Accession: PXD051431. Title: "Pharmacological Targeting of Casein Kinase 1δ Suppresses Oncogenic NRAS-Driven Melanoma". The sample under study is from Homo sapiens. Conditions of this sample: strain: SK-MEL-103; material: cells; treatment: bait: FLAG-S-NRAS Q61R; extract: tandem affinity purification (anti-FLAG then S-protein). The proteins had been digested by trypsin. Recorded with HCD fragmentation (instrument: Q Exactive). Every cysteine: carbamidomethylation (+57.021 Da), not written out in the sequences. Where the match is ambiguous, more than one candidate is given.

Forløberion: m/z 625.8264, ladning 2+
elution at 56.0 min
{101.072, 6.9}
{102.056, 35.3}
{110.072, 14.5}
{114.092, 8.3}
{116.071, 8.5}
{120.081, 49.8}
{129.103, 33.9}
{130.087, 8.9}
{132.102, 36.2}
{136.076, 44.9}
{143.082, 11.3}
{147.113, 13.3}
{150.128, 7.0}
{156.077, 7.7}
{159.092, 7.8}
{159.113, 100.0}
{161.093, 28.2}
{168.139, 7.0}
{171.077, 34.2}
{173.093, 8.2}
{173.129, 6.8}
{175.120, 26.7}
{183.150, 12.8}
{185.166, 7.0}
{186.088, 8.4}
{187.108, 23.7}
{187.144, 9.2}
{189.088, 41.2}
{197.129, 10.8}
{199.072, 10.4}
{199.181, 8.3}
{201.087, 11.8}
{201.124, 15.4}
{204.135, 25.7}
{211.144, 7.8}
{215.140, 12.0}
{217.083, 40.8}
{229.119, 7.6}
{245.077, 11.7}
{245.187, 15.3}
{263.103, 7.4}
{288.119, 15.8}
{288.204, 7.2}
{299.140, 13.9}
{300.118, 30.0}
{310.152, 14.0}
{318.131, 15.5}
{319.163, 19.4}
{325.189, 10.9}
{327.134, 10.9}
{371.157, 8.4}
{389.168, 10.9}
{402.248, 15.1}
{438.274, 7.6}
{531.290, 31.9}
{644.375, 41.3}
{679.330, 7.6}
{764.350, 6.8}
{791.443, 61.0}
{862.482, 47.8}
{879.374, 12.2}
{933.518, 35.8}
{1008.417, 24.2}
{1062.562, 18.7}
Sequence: TSEAAFIENLR - very strong, 99%
Mods: none
Chemical formula: C54H87N15O19
Theoretical neutral mass: 1249.6303 Da
Mass error: +6.4 ppm
Backbone bonds with an ion: 9 of 10
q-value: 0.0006
Taxon: Homo sapiens
Termini: one end was not made by the enzyme
Residues whose order the peaks leave open: T1-S2
Interpreted peaks: 791.44 is y(6), 120.08 is immonium F, 862.48 is y(7), 644.38 is y(5), 189.09 is b(2), 933.52 is y(8), 102.06 is immonium E, 171.08 is b(2)-H2O, 531.29 is y(4), 300.12 is b(3)-H2O, 161.09 is a(2), 175.12 is y(1), 1062.56 is y(9), 288.12 is internal SEA, 318.13 is b(3), 402.25 is y(3), 389.17 is b(4), 371.16 is b(4)-H2O, 288.20 is y(2)